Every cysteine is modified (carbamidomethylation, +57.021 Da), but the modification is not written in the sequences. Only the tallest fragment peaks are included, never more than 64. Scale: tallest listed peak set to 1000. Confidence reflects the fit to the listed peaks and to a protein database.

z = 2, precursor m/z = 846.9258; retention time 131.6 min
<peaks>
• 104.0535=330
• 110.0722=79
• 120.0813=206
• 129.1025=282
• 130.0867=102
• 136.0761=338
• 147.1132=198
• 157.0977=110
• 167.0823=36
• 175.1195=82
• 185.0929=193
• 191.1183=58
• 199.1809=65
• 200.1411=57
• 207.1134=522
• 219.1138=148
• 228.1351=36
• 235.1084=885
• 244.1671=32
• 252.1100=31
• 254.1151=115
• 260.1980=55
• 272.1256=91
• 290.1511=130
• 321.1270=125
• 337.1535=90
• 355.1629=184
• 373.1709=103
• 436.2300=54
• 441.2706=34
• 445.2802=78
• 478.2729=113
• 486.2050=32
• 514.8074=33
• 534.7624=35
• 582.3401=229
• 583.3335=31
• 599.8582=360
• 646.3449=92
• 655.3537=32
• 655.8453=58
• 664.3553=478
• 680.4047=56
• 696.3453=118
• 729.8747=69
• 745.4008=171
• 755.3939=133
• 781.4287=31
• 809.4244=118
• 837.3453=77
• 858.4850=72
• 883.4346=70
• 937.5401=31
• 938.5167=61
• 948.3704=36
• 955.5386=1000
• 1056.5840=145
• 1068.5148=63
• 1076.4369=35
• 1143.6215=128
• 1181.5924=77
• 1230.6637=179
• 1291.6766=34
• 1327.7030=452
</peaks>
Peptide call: YAMPSSTPLYHNAIK
Confidence in the match: 99%
Modified residues: none | Mass error: +1.7 ppm | Source protein: B-cell CLL/lymphoma 9-like protein (BCL9L, Q86UU0) | Position in protein: 1094-1108 | Taxon: Homo sapiens
Ion assignments: 104.0535 is Imm-M | 110.0722 is Imm-H | 129.1025 is y1-H2O | 130.0867 is y1-NH3 | 136.0761 is Imm-Y | 147.1132 is y1 | 157.0977 is int(PS-CO) | 167.0823 is int(PS-H2O) | 185.0929 is int(PS) | 207.1134 is a2 | 235.1084 is b2 | 252.1100 is int(HN) | 254.1151 is int(PSS-H2O) | 260.1980 is y2 | 272.1256 is int(PSS) | 373.1709 is int(PSST) | 436.2300 is int(HNAI) | 445.2802 is y4 | 478.2729 is y8++ | 582.3401 is y5 | 655.3537 is y12-H2O++ | 655.8453 is y12-NH3++ | 664.3553 is y12++ | 696.3453 is int(PLYHNA) | 729.8747 is y13++ | 745.4008 is y6 | 858.4850 is y7 | 938.5167 is y8-NH3 | 955.5386 is y8 | 1056.5840 is y9 | 1143.6215 is y10 | 1327.7030 is y12

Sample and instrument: In terms of species, the sample is from Homo sapiens. Conditions of this sample: material: cell line; strain: PEO1. Protein cleavage by trypsin. Peptide fragmentation: HCD.